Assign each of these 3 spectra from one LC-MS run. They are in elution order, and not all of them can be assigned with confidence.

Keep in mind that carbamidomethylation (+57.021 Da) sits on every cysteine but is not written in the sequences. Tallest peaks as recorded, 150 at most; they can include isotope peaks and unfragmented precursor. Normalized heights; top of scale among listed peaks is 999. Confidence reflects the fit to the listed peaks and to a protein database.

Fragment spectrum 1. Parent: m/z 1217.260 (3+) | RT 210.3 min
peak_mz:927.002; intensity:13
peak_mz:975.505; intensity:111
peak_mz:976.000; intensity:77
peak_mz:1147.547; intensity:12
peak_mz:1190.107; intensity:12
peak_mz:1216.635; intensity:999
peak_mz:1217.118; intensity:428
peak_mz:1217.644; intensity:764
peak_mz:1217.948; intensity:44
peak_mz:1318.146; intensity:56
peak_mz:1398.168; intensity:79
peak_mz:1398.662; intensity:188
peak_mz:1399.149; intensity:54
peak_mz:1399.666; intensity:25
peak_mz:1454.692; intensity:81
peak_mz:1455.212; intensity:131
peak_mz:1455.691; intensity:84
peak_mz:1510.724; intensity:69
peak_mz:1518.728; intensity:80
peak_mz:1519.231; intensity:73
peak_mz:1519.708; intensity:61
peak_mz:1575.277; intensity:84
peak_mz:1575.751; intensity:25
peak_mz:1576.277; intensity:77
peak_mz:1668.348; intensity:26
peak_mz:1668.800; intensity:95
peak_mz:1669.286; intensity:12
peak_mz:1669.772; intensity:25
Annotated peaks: 975.51: y19++; 1318.15: y25++; 1398.17: y26++; 1454.69: y27++; 1518.73: y28++; 1575.28: y29++; 976.00: y19++ 13C; 1398.66: y26++ 13C; 1519.23: y28++ 13C
Candidate: GQQGELQLCINDDLDGRYGAGLSDNLGSLSVEVR as its M+1 isotope, probability 60% / something else, probability 40%

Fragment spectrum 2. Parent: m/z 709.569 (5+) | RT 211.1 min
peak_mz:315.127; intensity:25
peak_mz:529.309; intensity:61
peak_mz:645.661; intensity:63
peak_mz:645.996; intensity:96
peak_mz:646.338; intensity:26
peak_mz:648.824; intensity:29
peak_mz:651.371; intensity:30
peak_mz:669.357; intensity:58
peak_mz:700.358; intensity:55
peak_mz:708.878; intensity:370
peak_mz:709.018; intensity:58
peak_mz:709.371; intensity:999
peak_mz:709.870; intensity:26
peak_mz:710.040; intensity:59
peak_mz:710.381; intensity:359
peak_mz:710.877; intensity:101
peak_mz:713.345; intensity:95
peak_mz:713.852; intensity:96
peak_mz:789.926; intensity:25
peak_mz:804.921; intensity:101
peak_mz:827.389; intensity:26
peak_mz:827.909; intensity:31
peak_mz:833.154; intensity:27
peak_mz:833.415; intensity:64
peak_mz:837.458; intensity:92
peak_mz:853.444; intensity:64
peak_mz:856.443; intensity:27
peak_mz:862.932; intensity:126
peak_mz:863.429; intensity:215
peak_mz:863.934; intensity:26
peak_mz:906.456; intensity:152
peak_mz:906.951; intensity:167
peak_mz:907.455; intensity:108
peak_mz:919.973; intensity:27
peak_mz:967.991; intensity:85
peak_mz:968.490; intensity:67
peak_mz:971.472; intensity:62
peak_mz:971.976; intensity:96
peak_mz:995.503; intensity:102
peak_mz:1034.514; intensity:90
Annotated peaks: 529.31: y4+; 995.50: y8+; 648.82: y11++; 713.35: y12++; 827.39: y14++; 967.99: y17++; 645.66: y17+++; 804.92: b14++; 853.44: b15++; 646.00: y17+++ 13C; 713.85: y12++ 13C; 968.49: y17++ 13C
Candidate: CHSQALTIKLNKDVPIADIEGMISQHNPWVK as its M+1 isotope, probability 40% / CHSQALTIKLN[+0.9840]KDVPIADIEGMISQHNPWVK, probability 10% / something else, probability 50%

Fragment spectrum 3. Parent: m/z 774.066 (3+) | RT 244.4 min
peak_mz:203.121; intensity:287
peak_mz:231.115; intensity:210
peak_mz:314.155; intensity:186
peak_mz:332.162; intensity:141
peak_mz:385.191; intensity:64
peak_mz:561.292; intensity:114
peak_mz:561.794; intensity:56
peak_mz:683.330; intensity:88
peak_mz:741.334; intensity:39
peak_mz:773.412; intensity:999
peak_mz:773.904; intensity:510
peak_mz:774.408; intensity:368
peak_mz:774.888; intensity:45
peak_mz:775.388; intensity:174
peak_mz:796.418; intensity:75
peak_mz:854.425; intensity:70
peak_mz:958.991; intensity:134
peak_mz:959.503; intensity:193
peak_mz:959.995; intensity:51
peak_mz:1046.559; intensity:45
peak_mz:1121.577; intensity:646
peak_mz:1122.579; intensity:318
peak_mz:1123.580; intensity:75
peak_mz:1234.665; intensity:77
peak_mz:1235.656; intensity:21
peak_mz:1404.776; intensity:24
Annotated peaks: 741.33: y5+; 854.43: y6+; 1121.58: y9+; 561.29: y9++; 1234.67: y10+; 1404.78: y12+; 958.99: y18++; 231.12: b2+; 332.16: b3+; 314.16: b3-H2O+; 385.19: b4-H2O+; 203.12: a2+; 561.79: y9++ 13C; 1122.58: y9+ 13C; 1123.58: y9+ 13C2
Candidate: MVTAPTN[+0.9840]GAAGIIPAVLHYYMK as its M+1 isotope, probability 90%

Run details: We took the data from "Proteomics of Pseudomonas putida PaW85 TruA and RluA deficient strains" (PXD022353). Organism of origin: Pseudomonas putida KT2440. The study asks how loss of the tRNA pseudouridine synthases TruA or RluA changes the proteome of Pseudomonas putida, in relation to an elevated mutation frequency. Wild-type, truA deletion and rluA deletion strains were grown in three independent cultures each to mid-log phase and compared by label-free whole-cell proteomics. Experimental condition: strain: PaW85 (KT2440 isogenic); material: whole cells; genotype: wild type; medium: M9 glucose + casamino acids; time: mid-log phase. The protein sample was treated with trypsin for digestion. Mass spectrometer: LTQ Orbitrap XL.